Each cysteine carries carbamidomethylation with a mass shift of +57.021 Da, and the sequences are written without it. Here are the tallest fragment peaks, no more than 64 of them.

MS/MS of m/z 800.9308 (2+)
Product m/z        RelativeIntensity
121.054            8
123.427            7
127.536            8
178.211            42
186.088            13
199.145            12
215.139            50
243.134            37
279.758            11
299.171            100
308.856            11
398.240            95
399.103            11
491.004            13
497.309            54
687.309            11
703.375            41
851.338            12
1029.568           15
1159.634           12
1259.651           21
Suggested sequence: EIVTENIVNTNVQK, 0.90
Theoretical neutral mass: 1599.8468 Da; Error: +0.2 ppm; Share of listed intensity explained: 28%; Bonds covered: 4 of 13; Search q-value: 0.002; Taxon: Trichoplusia ni
Peaks accounted for: 215.139 -> a_2 | 243.134 -> b_2 | 703.375 -> y_6 | 1029.568 -> y_9 | 1259.651 -> y_11

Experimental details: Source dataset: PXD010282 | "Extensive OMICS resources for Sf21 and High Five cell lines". Species in the dataset: Spodoptera frugiperda and Trichoplusia ni. The sample: strain: High Five; material: cells; extract: tryptic peptides, high pH reversed-phase prefractionated; method: MaxQuant Andromeda peak list, HCD FTMS. The protease here was trypsin. Multiply charged fragments may be listed at their singly charged m/z, since the data were charge-deconvoluted.